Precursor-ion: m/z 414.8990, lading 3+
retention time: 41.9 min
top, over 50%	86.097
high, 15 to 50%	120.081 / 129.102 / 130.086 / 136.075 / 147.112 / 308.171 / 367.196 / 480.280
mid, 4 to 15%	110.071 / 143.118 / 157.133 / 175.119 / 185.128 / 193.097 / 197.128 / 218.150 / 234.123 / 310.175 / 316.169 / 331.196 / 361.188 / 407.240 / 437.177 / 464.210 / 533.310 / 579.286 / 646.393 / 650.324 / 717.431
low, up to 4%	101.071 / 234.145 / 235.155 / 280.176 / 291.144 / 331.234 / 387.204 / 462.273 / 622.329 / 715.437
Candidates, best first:
  LH[Carbamidomethyl]VDGAILGYK 35%
  [Carbamidomethyl]-LHVDGAILGYK 35%
Same sequence; the site is what is uncertain.
Fragment ions for the leading candidate: {"immonium L/I": 86.097, "immonium H": 110.071, "y1-H2O+": 129.102, "y1-NH3+": 130.086, "immonium Y": 136.075, "y1+": 147.112, "int(AI-CO)": 157.133, "int(AI)": 185.128, "a2+": 280.176, "b2+": 308.171, "y2+": 310.175, "y3+": 367.196, "b3+": 407.240, "y4-H2O+": 462.273, "y4+": 480.280, "b5+": 579.286, "a6+": 622.329, "b6+": 650.324}

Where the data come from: Species: Phaeodactylum tricornutum. Experimental condition: material: cells. Digestion of the proteins employed trypsin. Source instrument: Q Exactive Plus.